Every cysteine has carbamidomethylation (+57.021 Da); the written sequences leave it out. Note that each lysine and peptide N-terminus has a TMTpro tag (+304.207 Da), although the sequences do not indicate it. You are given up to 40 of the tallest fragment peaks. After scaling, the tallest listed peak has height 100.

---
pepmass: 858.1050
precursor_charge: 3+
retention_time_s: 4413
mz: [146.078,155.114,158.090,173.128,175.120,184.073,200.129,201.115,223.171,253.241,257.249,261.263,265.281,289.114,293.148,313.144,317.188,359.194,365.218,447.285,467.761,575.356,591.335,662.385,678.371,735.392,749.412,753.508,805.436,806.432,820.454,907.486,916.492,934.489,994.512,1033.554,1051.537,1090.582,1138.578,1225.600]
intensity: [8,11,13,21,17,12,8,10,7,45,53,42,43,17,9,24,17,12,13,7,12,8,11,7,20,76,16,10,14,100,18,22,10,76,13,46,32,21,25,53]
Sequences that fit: {"AASGSGAQVGGSISSGSSASSVTVTR": 0.99}
Modified residues: only the fixed ones | Formula: C97[13C]7H179N31[15N]2O42 | Calculated mass: 2571.3061 Da | Mass error: -5.0 ppm | Share of listed intensity explained: 62% | Cleavages seen: 18 of 25 | From protein: Prelamin-A/C (Lmna, A0A9J7J7R1) | Protein positions: 648-673 | Precursor neutral mass: 2571.293 Da | Residues the ladder does not order: A1-A2, S3-G4, G11-I13, V22-T25
What each peak is: 806.432 [b7+]; 934.489 [b8+]; 735.392 [b6+]; 1225.600 [y13+]; 1033.554 [b9+]; 1051.537 [y11+]; 1138.578 [y12+]; 907.486 [y9+]; 1090.582 [b10+]; 678.371 [b5+]; 820.454 [y8+]; 175.120 [y1+]; 289.114 [SGSG internal]; 749.412 [y7+]; 158.090 [y1-NH3+]; 994.512 [y10+]; 591.335 [b4+]; 916.492 [b8-H2O+]; 575.356 [y5+]; 447.285 [b2+]; 662.385 [y6+]

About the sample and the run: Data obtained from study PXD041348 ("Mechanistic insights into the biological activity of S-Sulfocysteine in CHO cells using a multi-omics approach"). Biological source: Cricetulus griseus. Proteolysis was carried out with trypsin. Tandem mass spectra were obtained on timsTOF Pro.